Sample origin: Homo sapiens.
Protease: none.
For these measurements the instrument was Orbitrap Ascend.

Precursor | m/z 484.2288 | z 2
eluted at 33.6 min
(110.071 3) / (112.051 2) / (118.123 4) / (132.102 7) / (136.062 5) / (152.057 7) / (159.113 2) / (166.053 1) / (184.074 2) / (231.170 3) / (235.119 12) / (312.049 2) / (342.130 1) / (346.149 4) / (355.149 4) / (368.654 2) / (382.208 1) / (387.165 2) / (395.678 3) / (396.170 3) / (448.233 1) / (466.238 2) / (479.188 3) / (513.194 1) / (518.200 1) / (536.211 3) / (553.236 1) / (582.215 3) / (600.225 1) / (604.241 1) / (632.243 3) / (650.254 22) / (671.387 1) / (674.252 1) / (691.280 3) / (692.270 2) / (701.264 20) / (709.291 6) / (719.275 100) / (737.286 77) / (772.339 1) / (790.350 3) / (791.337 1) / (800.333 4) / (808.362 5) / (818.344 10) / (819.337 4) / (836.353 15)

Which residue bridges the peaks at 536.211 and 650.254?
The two peaks differ by 114.043; this matches asparagine (N), residue mass 114.043.

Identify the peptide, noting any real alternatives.
HPEDGNSVL 99%

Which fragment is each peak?
110.071  H immonium
132.102  y1
231.170  y2
235.119  b2
342.130  int(PED)
346.149  b3-H2O
479.188  b4
513.194  int(PEDGN)
518.200  b5-H2O
536.211  b5
600.225  int(PEDGNS)
632.243  b6-H2O
650.254  b6
709.291  a7
719.275  b7-H2O
737.286  b7
808.362  a8
818.344  b8-H2O
836.353  b8

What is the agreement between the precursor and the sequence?
The calculated m/z comes out at 484.2276, for an error of +2.5 ppm.

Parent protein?
Gap junction beta-4 protein (GJB4, Q9NTQ9), residues 244 to 252.